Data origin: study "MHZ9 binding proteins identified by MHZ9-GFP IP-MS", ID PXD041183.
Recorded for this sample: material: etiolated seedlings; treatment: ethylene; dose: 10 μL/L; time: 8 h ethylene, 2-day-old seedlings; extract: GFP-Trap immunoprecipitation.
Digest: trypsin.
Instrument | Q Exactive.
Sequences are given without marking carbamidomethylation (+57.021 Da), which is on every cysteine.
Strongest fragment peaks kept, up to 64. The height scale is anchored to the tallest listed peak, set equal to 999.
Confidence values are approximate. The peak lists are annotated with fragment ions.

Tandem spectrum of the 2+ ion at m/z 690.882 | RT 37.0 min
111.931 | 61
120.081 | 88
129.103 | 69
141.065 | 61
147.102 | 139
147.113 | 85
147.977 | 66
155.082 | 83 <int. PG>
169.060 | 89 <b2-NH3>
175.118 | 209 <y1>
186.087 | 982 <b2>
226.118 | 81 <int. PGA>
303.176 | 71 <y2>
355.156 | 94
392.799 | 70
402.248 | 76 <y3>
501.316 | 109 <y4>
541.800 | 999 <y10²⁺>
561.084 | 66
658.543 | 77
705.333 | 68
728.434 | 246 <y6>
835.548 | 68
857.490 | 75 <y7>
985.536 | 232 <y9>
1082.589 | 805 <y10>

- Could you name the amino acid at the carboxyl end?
  R = arginine.

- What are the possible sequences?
  ANLPGAENLVVQR (99%)

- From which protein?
  Clathrin heavy chain 2 (Os12g0104800, Q2QYW2), residues 368 to 380; it is shared, with other genes numbering 5.

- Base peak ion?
  The peak at m/z 541.800 belongs to y10²⁺, i.e. the last 10 residues (PGAENLVVQR), charge 2+.

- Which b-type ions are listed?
  b2.